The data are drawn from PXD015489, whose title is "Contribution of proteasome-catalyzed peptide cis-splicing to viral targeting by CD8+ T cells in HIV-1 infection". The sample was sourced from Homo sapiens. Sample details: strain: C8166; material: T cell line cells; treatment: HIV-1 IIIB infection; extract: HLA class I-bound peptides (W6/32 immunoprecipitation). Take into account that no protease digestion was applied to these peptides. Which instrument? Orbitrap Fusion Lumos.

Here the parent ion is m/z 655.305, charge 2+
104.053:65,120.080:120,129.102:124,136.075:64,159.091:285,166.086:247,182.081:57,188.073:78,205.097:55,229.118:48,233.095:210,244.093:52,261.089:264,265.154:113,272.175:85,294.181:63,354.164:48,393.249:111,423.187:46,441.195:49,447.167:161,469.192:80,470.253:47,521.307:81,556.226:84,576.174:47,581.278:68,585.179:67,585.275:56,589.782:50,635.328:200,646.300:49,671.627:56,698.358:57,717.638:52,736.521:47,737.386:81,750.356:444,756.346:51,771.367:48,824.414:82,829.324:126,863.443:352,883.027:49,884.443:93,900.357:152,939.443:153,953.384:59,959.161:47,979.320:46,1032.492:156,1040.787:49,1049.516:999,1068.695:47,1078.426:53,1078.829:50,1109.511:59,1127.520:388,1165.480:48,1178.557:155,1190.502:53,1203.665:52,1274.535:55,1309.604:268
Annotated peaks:
y1 +F	166.086
y2 +K	294.181
y5 +FGH	635.328
y6 +D	750.356
y7 +L	863.443
y8 +W	1049.516
y9 +E	1178.557
y9 2+	589.782
b2 +ME	261.089
b3 +W	447.167
y4-H2O	470.253
y8-NH3	1032.492
a2	233.095
prec-H2O 2+	646.300
prec	1309.604
internal-FG	205.097
internal-LD	229.118
imm M	104.053
imm F	120.080
imm W	159.091
Putative peptide: MEWLDFGHKF
Match confidence: secure
Chemical formula: C63H84N14O15S
Calculated monoisotopic mass: 1308.5961 Da
Share of listed intensity explained: 56%
Bonds covered: 7 of 9
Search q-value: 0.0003
Neutral mass: 1308.595 Da
Order not shown by the fragments: F6-H8